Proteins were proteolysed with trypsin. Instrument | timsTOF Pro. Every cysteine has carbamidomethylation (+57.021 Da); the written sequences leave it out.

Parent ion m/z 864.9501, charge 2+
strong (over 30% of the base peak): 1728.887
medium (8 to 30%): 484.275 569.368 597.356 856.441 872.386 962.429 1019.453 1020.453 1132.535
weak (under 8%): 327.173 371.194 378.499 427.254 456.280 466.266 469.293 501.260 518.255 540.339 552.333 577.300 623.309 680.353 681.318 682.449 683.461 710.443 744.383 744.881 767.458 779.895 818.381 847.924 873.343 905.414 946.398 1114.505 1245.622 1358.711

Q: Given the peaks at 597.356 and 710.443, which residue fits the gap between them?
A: The spacing of 113.087 matches leucine or isoleucine (L/I), whose residue mass is 113.084.

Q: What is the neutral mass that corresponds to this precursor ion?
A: Result 1727.886 Da; calc: (m/z − 1.00728) × 2.

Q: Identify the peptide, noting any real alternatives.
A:
1) GIAELLIGGSHYQENK (prob. 99%)

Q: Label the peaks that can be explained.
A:
371.194 b4
427.254 internal IAEL
456.280 a5
466.266 b5-18
484.275 b5
518.255 y4
569.368 a6
597.356 b6
623.309 y11^2
681.318 y5
682.449 a7
710.443 b7
744.383 y13^2
744.881 y13^2 M+1
767.458 b8
779.895 y14^2
818.381 y6
856.441 precursor-17^2
905.414 y7
962.429 y8
1019.453 y9
1132.535 y10
1245.622 y11
1358.711 y12
1728.887 precursor